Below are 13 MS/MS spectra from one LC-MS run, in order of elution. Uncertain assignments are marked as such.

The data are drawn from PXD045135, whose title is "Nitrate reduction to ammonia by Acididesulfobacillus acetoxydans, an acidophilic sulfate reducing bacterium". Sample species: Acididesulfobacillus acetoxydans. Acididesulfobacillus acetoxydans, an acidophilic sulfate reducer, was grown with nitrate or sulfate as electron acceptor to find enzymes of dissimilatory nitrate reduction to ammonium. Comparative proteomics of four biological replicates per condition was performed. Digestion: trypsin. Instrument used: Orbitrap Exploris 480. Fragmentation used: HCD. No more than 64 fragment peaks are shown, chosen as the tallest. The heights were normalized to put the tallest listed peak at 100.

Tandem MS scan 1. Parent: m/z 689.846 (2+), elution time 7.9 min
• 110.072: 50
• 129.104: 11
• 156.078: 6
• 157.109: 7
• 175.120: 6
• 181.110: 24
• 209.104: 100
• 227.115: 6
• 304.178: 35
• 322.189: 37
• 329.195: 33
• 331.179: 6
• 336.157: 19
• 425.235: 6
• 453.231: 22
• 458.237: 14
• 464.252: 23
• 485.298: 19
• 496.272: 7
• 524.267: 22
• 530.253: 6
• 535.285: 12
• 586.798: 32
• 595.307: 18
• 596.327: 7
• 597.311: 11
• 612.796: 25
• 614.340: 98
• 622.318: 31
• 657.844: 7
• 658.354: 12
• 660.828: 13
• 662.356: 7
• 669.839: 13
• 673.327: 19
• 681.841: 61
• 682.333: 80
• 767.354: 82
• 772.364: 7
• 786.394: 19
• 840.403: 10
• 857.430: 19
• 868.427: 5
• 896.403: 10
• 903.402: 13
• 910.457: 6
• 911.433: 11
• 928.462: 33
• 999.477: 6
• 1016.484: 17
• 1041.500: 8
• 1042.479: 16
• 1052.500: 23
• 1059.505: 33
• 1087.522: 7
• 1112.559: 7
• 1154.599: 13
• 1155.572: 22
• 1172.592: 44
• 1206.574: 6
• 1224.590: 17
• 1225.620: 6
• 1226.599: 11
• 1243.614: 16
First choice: no confident match

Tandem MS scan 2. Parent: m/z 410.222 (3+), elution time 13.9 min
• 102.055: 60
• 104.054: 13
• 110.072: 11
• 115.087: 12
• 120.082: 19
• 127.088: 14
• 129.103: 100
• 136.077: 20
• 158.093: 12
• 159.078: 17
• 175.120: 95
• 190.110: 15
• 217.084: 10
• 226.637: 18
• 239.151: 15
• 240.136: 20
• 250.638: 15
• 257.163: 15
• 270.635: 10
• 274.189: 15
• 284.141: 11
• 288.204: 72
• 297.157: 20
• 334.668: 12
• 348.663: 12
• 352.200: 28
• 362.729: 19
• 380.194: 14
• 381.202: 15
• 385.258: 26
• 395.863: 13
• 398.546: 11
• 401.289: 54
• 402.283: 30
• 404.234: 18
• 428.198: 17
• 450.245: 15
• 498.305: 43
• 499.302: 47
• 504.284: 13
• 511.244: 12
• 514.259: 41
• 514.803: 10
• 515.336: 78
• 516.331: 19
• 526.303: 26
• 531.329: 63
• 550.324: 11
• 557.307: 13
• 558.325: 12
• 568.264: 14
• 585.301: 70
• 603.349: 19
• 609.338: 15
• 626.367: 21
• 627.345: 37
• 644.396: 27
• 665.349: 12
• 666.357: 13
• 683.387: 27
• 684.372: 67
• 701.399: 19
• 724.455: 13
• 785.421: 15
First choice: QKGMTGE[Dehydrated]NLLR [tentative, 50%]; or QKGMT[Dehydrated]GENLLR [tentative, 40%]
The fragments leave the site open.
Interpreted peaks (top candidate):
- y1, 175.120
- y2, 288.204
- y3, 401.289
- y4, 515.336
- y5, 626.367
- y6, 683.387
- b2, 257.163
- y1-NH3, 158.093
- y4-NH3, 498.305
- y5-NH3, 609.338
- y6-NH3, 666.357
- b2-H2O, 239.151
- b2-NH3, 240.136
- b3-NH3, 297.157
- b4-NH3, 428.198
- b7-H2O^2, 348.663
- imm M, 104.054

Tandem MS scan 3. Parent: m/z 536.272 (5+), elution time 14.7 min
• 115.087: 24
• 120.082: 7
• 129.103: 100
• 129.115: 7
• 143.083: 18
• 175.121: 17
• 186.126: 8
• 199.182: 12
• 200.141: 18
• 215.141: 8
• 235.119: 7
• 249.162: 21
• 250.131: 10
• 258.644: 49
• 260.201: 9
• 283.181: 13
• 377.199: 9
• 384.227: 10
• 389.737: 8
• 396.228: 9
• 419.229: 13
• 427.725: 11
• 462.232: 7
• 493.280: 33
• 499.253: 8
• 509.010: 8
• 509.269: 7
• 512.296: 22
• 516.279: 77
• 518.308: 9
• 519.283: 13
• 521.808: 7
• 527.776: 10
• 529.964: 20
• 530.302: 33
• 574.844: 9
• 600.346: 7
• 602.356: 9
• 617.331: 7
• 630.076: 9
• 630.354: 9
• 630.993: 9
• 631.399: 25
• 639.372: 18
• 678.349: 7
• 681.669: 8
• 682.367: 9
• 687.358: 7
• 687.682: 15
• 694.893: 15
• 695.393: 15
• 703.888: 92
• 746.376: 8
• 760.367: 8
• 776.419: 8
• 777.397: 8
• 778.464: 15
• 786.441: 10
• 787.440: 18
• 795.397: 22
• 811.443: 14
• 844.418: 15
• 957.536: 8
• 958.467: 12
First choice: AAGYRPHTSWSAPHIKGN[Deamidated]GATPGKTN [good, 85%]
Molecular formula: C117H177N37O36
Explained intensity: 28%
Backbone bonds with an ion: 7 of 25
Interpreted peaks:
- y4, 419.229
- y5, 516.279
- y5^2, 258.644
- y6, 617.331
- b2, 143.083
- b7^2, 377.199
- b8^2, 427.725
- b14^2, 760.367
- b20^3, 687.682
- y5-NH3, 499.253
- y5-NH3^2, 250.131
- b9-H2O^2, 462.232
- b18-NH3^2, 958.467
- a2, 115.087
- internal PGK, 283.181
- internal TPGK, 384.227
- imm R, 129.115

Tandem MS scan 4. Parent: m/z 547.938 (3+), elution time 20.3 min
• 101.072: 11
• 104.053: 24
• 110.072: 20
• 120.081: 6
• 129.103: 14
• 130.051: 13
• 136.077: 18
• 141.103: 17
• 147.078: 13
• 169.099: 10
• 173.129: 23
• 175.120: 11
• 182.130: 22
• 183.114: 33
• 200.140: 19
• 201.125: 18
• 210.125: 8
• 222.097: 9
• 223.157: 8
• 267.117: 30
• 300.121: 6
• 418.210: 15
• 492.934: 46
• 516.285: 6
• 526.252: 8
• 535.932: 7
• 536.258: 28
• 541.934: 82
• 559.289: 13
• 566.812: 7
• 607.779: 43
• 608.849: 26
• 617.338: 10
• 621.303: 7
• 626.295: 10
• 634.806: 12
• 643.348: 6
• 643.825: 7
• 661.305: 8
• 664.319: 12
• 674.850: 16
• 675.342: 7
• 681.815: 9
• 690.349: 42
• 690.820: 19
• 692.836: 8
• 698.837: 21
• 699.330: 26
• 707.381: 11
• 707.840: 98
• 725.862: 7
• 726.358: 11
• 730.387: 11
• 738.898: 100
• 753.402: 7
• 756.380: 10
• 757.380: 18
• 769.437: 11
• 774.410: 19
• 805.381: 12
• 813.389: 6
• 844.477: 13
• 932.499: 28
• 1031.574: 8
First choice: QVSIYSERPVAQVQ + a calcium ion in place of two protons (+37.947 Da) (site open) [good, 90%]
Interpreted peaks:
- y1, 147.078
- y9^2, 526.252
- y10^2, 607.779
- y11^2, 664.319
- y12^2, 707.840
- y13^2, 757.380
- b11^2, 634.806
- b12^2, 698.837
- y1-NH3, 130.051
- y12-NH3^2, 699.330
- b2-H2O, 210.125
- b11-NH3^2, 626.295
- a1, 101.072
- a2, 200.140
- precursor-H2O^3, 541.934
- imm Y, 136.077

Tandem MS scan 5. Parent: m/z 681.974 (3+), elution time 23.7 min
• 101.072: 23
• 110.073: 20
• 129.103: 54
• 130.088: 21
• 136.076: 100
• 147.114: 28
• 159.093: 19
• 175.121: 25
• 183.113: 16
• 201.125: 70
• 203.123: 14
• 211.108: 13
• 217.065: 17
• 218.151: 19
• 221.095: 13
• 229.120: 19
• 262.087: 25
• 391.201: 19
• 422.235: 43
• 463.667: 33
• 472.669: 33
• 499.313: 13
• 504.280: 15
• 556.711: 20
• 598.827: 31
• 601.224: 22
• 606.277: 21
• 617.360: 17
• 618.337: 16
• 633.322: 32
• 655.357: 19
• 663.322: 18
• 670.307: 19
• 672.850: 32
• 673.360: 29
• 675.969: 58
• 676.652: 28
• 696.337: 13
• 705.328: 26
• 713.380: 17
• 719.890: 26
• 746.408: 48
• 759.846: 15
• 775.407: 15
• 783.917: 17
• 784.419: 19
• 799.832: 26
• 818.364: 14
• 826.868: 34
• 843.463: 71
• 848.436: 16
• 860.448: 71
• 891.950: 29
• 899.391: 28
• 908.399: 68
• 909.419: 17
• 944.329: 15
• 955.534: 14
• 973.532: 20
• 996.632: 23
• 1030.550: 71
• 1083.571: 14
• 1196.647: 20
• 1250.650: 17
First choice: EVYGADGVDWAPEAEAKAK and a calcium ion in place of two protons (+37.947 Da), position not fixed by the fragments [good, 90%]
Interpreted peaks:
- y1, 147.114
- y2, 218.151
- y6, 617.360
- y7, 746.408
- y8, 843.463
- y8^2, 422.235
- y13^2, 705.328
- y16^2, 826.868
- y17^2, 908.399
- b2, 229.120
- b9, 944.329
- y1-H2O, 129.103
- y1-NH3, 130.088
- y16-NH3^2, 818.364
- y17-H2O^2, 899.391
- b2-H2O, 211.108
- a2, 201.125
- precursor-H2O^3, 675.969
- internal YG, 221.095
- internal VYGA, 391.201
- imm Y, 136.076
- imm W, 159.093

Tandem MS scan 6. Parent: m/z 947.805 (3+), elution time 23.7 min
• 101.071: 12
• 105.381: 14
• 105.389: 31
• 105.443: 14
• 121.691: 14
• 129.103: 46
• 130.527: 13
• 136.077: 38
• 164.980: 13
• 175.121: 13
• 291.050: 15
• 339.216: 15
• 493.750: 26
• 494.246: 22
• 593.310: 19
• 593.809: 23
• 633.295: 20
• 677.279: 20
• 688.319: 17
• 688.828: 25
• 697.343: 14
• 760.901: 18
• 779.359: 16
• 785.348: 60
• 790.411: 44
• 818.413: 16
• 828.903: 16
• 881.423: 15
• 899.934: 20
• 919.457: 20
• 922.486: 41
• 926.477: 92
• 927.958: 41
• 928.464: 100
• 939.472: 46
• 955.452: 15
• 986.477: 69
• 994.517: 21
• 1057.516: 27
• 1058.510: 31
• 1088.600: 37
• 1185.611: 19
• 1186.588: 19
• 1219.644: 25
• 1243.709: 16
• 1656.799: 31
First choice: YAQAQARPENYTYVKAPM[Oxidation]VGTFYR with an M+1 precursor [tentative, 55%]
Interpreted peaks:
- y1, 175.121
- y8, 986.477
- y8^2, 493.750
- y9, 1057.516
- y10, 1185.611
- y10^2, 593.310
- b6, 633.295
- b16^2, 927.958
- y8-CH4SO, 922.486
- b12-H2O^2, 688.319
- b12-NH3^2, 688.828
- b16-NH3^2, 919.457
- imm Q, 101.071
- imm Y, 136.077
- y10^2+i, 593.809
- b16^2+i, 928.464
- y9+i, 1058.510

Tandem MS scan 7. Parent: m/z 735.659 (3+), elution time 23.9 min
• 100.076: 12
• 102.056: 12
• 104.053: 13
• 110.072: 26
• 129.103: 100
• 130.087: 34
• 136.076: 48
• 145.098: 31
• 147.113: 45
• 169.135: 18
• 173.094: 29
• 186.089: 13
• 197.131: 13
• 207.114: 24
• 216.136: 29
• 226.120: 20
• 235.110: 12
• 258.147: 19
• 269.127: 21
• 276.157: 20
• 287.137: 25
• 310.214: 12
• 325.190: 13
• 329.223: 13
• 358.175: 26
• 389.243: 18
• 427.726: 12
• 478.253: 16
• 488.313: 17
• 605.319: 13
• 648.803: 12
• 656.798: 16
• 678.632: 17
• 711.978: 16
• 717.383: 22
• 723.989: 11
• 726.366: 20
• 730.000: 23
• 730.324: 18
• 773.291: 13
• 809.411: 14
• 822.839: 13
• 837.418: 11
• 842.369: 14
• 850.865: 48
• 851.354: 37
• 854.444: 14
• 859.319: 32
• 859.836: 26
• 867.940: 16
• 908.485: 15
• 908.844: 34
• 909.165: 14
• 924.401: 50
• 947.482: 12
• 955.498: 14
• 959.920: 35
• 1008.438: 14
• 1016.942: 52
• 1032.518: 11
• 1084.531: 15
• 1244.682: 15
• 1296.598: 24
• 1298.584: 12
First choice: ATNAFGENYMETHNDVLEK, carrying a sodium ion in place of a proton (+21.982 Da) at an undetermined site [good, 90%]
Interpreted peaks:
- y1, 147.113
- y2, 276.157
- y3, 389.243
- y4, 488.313
- y6, 717.383
- y7, 854.444
- y7^2, 427.726
- y8, 955.498
- y8^2, 478.253
- y9, 1084.531
- y14^2, 850.865
- y15^2, 924.401
- y16^2, 959.920
- y17^2, 1016.942
- y18^3, 711.978
- b2, 173.094
- b3, 287.137
- b4, 358.175
- y1-H2O, 129.103
- y1-NH3, 130.087
- y2-H2O, 258.147
- y7-NH3, 837.418
- y14-NH3^2, 842.369
- y17-NH3^2, 1008.438
- b3-H2O, 269.127
- a2, 145.098
- internal NA, 186.089
- imm E, 102.056
- imm M, 104.053
- imm H, 110.072
- imm Y, 136.076

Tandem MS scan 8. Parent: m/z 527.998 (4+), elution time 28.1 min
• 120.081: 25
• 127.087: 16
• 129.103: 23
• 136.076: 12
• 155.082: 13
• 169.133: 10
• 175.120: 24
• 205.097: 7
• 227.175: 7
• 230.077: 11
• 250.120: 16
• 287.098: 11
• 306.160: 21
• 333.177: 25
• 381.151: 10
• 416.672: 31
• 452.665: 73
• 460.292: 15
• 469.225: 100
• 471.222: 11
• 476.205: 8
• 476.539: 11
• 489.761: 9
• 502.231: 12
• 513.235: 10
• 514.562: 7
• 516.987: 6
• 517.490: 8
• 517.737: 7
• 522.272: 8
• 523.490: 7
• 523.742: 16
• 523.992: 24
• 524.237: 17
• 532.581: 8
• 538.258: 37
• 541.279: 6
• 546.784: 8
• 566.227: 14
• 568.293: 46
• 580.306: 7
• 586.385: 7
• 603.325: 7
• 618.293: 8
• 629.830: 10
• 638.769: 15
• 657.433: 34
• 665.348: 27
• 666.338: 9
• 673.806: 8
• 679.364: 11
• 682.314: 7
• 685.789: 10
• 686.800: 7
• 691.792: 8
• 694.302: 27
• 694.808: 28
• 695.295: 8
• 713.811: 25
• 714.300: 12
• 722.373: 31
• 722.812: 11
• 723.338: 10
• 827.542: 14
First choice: NYQTMLDLNAGKGPVYMR, carrying a calcium ion in place of two protons (+37.947 Da) at an undetermined site [good, 90%]
Interpreted peaks:
- y1, 175.120
- y2, 306.160
- y3, 469.225
- y4, 568.293
- y5, 665.348
- y5^2, 333.177
- y6, 722.373
- y9^2, 489.761
- y10^2, 546.784
- y11^2, 603.325
- b12^2, 694.302
- b13^2, 722.812
- b12-NH3^2, 685.789
- b13-H2O^2, 713.811
- b13-NH3^2, 714.300
- a2, 250.120
- precursor-H2O^4, 523.490
- precursor-NH3^4, 523.742
- internal GP-CO, 127.087
- internal GP, 155.082
- imm Y, 136.076
- precursor-NH3^4+i, 523.992
- b12^2+i, 694.808

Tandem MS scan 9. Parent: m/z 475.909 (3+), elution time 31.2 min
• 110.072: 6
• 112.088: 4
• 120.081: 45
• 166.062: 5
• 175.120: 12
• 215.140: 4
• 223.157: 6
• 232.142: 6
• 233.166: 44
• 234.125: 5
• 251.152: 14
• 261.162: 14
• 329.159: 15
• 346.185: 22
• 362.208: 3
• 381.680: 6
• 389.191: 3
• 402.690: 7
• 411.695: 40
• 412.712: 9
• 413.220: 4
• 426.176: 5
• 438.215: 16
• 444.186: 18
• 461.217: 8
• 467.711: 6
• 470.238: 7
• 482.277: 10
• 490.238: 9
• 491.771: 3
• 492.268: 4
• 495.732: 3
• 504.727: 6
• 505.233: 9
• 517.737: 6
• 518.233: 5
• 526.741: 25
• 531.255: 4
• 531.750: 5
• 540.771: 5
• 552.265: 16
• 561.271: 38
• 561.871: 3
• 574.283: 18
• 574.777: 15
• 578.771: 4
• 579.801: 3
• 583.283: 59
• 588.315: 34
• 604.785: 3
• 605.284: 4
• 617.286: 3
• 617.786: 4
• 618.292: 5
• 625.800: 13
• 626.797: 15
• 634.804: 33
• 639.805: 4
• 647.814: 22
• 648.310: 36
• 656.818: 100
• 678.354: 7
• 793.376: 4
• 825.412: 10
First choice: IFITEPLLDNGR, carrying a calcium ion in place of two protons (+37.947 Da) at an undetermined site [good, 90%]
Interpreted peaks:
- y1, 175.120
- y2, 232.142
- y3, 346.185
- y4, 461.217
- y9^2, 526.741
- y10^2, 583.283
- y10^3, 389.191
- y11^2, 656.818
- y11^3, 438.215
- b2, 261.162
- y3-NH3, 329.159
- y4-NH3, 444.186
- y9-H2O^2, 517.737
- y9-NH3^2, 518.233
- y10-H2O^2, 574.283
- y11-H2O^2, 647.814
- y11-NH3^2, 648.310
- a2, 233.166
- precursor-NH3^3, 470.238
- internal IT, 215.140
- internal FIT, 362.208
- imm R-NH3, 112.088
- imm F, 120.081

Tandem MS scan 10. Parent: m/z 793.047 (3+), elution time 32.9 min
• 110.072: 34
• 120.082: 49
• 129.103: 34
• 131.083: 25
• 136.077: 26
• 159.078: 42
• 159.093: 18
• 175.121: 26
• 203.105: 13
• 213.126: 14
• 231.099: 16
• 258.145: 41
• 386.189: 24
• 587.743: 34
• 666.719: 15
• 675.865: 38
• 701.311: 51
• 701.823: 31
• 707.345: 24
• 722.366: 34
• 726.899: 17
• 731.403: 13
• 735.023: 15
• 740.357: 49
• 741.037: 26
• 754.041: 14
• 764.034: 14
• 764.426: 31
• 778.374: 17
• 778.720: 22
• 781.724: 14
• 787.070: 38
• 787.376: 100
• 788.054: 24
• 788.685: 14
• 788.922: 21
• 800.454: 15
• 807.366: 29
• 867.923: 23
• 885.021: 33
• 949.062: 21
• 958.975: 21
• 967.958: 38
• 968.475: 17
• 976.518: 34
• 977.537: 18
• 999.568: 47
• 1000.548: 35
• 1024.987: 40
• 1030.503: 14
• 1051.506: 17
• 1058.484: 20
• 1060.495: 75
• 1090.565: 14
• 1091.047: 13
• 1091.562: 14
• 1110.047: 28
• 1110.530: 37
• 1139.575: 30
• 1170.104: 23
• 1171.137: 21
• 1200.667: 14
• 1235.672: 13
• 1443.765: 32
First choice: SAVANAEHNLELNPDELFVTR plus a potassium ion in place of a proton (+37.956 Da), site not determined [good, 90%]
Interpreted peaks:
- y1, 175.121
- y6, 764.426
- y8, 976.518
- y9, 1090.565
- y14^2, 867.923
- y16^2, 967.958
- y17^2, 1024.987
- y18^2, 1060.495
- y19^2, 1110.047
- y19^3, 740.357
- b2, 159.078
- b3, 258.145
- b11^2, 587.743
- b13^2, 701.311
- b15^2, 807.366
- y16-H2O^2, 958.975
- y18-H2O^2, 1051.506
- a2, 131.083
- precursor-NH3^3, 787.376
- imm H, 110.072
- imm F, 120.082
- y9+i, 1091.562

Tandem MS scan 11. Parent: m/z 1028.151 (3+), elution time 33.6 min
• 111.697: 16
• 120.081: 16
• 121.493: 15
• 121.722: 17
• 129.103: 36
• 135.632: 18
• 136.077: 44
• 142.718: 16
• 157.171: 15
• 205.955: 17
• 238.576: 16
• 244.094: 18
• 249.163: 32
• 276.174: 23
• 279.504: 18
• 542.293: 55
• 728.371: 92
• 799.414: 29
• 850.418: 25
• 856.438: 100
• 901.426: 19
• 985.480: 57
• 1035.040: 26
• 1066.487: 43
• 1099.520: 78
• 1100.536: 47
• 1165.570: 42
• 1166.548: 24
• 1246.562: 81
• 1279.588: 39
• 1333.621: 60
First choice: ATFKDGMVTDVGGINDQSFNEGAWN[Ammonia-loss]GLQK [speculative, 25%]; or ATFKDGMVTDVGGINDQSFNEGAWNGLQ[Ammonia-loss]K [speculative, 15%]
The fragments leave the site open.
Interpreted peaks (top candidate):
- y5, 542.293
- y6, 728.371
- y7, 799.414
- y8, 856.438
- y9, 985.480
- y10, 1099.520
- y12, 1333.621
- y22^2, 1166.548
- b8, 850.418
- b10, 1066.487
- b11, 1165.570
- b13, 1279.588
- y1-H2O, 129.103
- internal DQ, 244.094
- internal FK, 276.174
- imm F, 120.081

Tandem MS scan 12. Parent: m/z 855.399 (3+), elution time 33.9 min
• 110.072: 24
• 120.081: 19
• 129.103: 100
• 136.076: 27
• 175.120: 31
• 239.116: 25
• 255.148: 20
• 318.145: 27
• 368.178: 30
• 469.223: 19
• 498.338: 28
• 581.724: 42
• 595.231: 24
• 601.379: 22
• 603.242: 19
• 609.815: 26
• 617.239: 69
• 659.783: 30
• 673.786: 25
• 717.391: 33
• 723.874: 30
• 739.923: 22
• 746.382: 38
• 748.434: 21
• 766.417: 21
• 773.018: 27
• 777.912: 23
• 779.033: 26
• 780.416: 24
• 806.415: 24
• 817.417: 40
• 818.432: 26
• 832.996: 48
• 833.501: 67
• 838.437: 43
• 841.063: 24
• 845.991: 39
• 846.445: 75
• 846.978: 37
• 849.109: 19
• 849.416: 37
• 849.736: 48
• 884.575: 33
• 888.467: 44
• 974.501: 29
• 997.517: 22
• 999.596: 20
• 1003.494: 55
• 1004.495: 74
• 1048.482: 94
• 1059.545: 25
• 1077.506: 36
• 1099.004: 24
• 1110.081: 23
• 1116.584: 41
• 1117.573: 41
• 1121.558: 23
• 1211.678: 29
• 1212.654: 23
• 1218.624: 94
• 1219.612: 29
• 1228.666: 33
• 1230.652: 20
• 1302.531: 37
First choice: MVHTPWNEEAIPFQEAAEIGTR plus a potassium ion in place of a proton (+37.956 Da), site not determined [tentative, 40%]
Interpreted peaks:
- y1, 175.120
- y7, 717.391
- y8, 846.445
- y9, 974.501
- y10, 1121.558
- y11, 1218.624
- y11^2, 609.815
- y18^2, 1048.482
- y19^2, 1099.004
- b3, 368.178
- b4, 469.223
- b9^2, 581.724
- b10^2, 617.239
- b11^2, 673.786
- imm H, 110.072
- imm F, 120.081

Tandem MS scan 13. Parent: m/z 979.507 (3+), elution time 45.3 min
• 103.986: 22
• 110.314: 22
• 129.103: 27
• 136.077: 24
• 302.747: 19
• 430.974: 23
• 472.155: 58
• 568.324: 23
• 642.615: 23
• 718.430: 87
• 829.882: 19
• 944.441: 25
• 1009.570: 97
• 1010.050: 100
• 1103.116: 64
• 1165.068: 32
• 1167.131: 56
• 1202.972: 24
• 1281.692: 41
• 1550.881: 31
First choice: EGGMDIESVPEELIYKVN[Deamidated]VDPIYGLR [speculative, 35%]; or EGGMDIESVPEELIYKVNVDPIYGLR with an M+1 precursor [speculative, 20%]
The 1 Da shift has two readings: isotope or deamidation.
Interpreted peaks (top candidate):
- y6, 718.430
- y13, 1550.881
- y17^2, 1010.050
- y19^2, 1103.116
- y22^2, 1281.692
- b5-H2O, 472.155
- imm Y, 136.077